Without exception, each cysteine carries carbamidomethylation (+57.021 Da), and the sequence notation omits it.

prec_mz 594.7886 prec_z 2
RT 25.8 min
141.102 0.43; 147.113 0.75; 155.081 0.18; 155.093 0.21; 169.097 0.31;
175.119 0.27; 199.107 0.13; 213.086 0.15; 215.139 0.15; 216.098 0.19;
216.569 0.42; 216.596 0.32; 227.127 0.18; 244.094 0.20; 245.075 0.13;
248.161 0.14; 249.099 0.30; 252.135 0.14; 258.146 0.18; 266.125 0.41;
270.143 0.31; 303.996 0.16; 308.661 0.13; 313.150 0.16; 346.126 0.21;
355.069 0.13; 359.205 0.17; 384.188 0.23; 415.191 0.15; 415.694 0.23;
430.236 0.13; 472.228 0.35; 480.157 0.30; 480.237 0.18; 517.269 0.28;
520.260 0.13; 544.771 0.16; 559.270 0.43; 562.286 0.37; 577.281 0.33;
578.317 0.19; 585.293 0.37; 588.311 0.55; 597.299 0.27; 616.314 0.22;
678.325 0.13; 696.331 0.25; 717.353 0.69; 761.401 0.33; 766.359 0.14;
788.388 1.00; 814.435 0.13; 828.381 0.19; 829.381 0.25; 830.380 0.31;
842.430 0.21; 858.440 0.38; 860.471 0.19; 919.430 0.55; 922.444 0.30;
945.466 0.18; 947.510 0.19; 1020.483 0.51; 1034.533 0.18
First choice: APTMAEASAPSR
Certainty: 99%
Mods: none; Chemical formula: C48H81N15O18S; Precursor error: +1.8 ppm; Backbone bonds with an ion: 10 of 11; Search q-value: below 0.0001; Protein: MAGE domain-containing protein (LOC789863, A0A3Q1MHK1); Taxon: Bos taurus
Ion assignments: 141.102 a2, 169.097 b2, 175.119 y1, 252.135 b3-H2O, 270.143 b3, 359.205 y3, 430.236 y4, 472.228 b5, 517.269 y5, 559.270 y11++, 588.311 y6, 717.353 y7, 788.388 y8, 830.380 b9, 919.430 y9, 1020.483 y10

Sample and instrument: The sample was taken from Bos taurus. Experimental condition: material: testes parenchyma. The proteins had been digested by trypsin. MS/MS on Q Exactive, fragmentation by HCD.